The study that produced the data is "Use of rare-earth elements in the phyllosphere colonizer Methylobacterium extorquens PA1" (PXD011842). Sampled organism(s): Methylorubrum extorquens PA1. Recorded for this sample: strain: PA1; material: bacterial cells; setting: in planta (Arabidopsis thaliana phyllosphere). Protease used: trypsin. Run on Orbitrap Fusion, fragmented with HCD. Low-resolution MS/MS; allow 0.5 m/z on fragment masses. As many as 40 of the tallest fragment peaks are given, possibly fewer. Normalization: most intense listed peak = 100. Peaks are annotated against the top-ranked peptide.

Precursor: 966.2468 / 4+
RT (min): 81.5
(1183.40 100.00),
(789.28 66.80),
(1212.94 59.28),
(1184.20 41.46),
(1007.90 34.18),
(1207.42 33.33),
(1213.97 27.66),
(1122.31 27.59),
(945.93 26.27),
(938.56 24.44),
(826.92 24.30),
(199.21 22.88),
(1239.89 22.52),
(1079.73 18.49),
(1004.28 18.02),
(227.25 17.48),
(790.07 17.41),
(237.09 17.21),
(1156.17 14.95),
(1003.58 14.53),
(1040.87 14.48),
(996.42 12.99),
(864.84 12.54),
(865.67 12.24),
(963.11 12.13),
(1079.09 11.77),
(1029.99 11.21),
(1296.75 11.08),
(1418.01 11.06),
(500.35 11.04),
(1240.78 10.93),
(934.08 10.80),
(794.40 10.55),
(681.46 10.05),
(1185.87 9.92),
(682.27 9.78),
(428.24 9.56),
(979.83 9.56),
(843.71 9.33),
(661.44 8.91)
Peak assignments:
* 199.21 = a2
* 227.25 = b2
* 500.35 = y5-H2O
* 681.46 = y6
* 789.28 = y21³⁺
* 794.40 = y7
* 826.92 = y22³⁺
* 864.84 = y23³⁺
* 963.11 = y17²⁺
* 1007.90 = y26³⁺
* 1040.87 = y27³⁺
* 1079.09 = y28³⁺
* 1183.40 = y21²⁺
* 1212.94 = y32³⁺
* 1239.89 = y22²⁺
* 1418.01 = y25²⁺
First choice: ILGNTEDVWNEILPNQTGRPYKPTTMVLYQGGTR
Estimated probability: 90%
Modified residues: none
Formula: C171H269N47O53S
Error: +1.6 ppm
Observed mass: 3860.958 Da
Residues whose order the peaks leave open: G3-E6, N10-E11, P14-T17, G18-V27, Y29-R34